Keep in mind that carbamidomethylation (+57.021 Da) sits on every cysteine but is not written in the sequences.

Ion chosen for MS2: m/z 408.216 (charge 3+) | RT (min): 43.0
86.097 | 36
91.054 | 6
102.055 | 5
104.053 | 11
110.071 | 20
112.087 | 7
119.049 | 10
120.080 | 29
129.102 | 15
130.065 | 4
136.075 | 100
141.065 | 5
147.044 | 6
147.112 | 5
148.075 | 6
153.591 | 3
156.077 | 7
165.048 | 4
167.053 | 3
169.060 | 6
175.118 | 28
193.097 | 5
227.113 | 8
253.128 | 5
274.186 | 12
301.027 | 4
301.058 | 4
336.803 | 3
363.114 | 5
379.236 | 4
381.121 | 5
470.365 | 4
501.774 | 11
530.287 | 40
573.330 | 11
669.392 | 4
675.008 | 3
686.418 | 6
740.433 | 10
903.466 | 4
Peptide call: YGGGMAEILRR (prob. 99%)
Modifications: none | Calculated mass: 1221.6288 Da | Bond coverage: 4 of 10 | From protein: Trehalose synthase (treT, A0A0K2GH21) | Location: 40-50 | Organism: Nitrospira moscoviensis | Measured neutral mass: 1221.626 Da | Stretches of unproven order: G3-M5, A6-R10
Explained peaks: {"y1": 175.118, "y6^2": 379.236, "y9^2": 501.774, "y10^2": 530.287, "y6-NH3": 740.433, "a2": 193.097, "imm L/I": 86.097, "imm E": 102.055, "imm M": 104.053, "imm R-NH3": 112.087, "imm Y": 136.075}

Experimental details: The material is from Nitrospira moscoviensis. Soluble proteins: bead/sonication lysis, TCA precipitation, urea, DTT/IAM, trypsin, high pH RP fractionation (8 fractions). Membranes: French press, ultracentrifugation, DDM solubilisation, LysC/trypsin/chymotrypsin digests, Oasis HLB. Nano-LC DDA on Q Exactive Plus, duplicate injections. Sample details: run type: fraction series; strain: M-1; genome: NZ_CP011801.1; material: cells; medium: NOB mineral salts medium with nitrite; setting: membrane bioreactor, steady state; extract: soluble protein fraction, high pH reversed-phase fractionated; fraction: high pH fraction 8. Peptides were produced with trypsin as the protease.